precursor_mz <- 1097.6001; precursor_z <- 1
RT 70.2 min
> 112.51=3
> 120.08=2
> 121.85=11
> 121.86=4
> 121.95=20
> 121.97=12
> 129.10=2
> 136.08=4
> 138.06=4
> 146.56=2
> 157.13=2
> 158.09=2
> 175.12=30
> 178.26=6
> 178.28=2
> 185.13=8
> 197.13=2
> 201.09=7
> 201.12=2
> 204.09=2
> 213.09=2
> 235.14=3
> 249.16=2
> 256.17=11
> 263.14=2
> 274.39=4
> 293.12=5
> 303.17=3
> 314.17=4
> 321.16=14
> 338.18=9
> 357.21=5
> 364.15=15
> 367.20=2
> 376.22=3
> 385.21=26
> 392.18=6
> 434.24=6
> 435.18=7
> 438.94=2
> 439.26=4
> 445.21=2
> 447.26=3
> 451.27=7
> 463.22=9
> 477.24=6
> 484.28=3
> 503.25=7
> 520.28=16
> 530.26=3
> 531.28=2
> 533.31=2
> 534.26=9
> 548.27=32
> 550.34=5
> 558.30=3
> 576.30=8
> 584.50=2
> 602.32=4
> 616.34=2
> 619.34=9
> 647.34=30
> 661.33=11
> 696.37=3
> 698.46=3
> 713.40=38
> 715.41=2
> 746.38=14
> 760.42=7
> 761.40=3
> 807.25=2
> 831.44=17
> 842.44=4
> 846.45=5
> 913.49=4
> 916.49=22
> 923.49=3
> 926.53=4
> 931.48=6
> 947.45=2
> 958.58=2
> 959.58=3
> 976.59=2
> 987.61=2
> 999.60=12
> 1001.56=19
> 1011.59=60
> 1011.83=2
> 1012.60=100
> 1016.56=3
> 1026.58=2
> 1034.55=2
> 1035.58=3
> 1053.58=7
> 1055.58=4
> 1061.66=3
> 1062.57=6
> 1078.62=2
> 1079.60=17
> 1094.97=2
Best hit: ALAEYVIYR - 0.99
Molecular formula: C52H80N12O14
Monoisotopic mass: 1096.5917 Da
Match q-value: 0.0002
From protein: Poly [ADP-ribose] polymerase tankyrase-2 (TNKS2, Q9H2K2)
Residues the ladder does not order: A1-L2
Fragment ions: [(136.08, "imm(Y)"), (157.13, "a(2)"), (175.12, "y(1)"), (185.13, "b(2)"), (256.17, "b(3)"), (314.17, "int. LAE"), (338.18, "y(2)"), (357.21, "a(4)"), (364.15, "int. AEY"), (367.20, "b(4)-H2O"), (376.22, "int. YVI"), (385.21, "b(4)"), (451.27, "y(3)"), (463.22, "int. AEYV"), (477.24, "int. LAEY"), (520.28, "a(5)"), (530.26, "b(5)-H2O"), (533.31, "y(4)-NH3"), (548.27, "b(5)"), (550.34, "y(4)"), (647.34, "b(6)"), (696.37, "y(5)-NH3"), (713.40, "y(5)"), (760.42, "b(7)"), (842.44, "y(6)"), (913.49, "y(7)"), (923.49, "b(8)"), (1079.60, "precursor-H2O")]

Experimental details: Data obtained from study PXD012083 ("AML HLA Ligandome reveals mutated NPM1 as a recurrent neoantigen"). The sample was sourced from Homo sapiens. Conditions of this sample: clinical group: acute myeloid leukemia; extract: HLA-bound peptides (immunoprecipitation). No protease step here; the peptides were measured undigested. Method used for fragmentation: HCD.